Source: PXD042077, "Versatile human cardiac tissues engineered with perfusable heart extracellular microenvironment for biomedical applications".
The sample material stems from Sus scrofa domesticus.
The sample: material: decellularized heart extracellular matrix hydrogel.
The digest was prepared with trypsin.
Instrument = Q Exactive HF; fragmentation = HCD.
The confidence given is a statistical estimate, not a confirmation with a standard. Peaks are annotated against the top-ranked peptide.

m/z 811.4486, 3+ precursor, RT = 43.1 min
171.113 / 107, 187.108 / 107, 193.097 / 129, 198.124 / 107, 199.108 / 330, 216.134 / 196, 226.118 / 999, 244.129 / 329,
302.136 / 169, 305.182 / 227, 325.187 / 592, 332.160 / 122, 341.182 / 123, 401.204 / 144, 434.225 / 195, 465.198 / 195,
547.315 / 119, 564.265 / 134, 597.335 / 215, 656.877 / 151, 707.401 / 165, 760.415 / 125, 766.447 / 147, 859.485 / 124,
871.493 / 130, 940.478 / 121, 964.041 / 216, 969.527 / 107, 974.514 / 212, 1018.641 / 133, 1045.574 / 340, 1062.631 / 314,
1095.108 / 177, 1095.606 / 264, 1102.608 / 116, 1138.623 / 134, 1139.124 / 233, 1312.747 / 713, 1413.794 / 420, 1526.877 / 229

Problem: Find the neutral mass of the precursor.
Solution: 2431.324 Da. Working: subtract the proton mass 1.00728 from the m/z, then multiply by 3.

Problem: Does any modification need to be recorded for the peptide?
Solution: Yes. Modification list: carbamidomethylation on the N-terminus.

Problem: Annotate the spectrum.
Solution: [(171.113, "internal TP-CO"), (187.108, "internal SV"), (199.108, "internal TP"), (216.134, "a2"), (226.118, "b2-H2O"), (244.129, "b2"), (302.136, "internal SVD"), (305.182, "y3"), (325.187, "b3-H2O"), (401.204, "internal SVDV"), (434.225, "y4"), (465.198, "internal YSVD"), (656.877, "y12^2+"), (707.401, "y13^2+"), (760.415, "y7"), (859.485, "y8"), (964.041, "y18^2+"), (974.514, "y9"), (1045.574, "y19^2+"), (1095.108, "y20^2+"), (1095.606, "y20^2+ M+1"), (1102.608, "y10"), (1138.623, "y21^2+"), (1139.124, "y21^2+ M+1"), (1312.747, "y12"), (1413.794, "y13"), (1526.877, "y14")]

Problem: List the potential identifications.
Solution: [Carbamidomethyl]-VSVYSVDVITPLKDVNVIEGTK (confidence 0.85)

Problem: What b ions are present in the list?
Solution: b2.

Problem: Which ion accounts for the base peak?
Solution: Peak m/z 226.118 -> b2-H2O: the first 2 residues (VS), charge 1+ after loss of water.

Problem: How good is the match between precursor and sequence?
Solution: Theory gives m/z 811.4476; the error is then +1.2 ppm.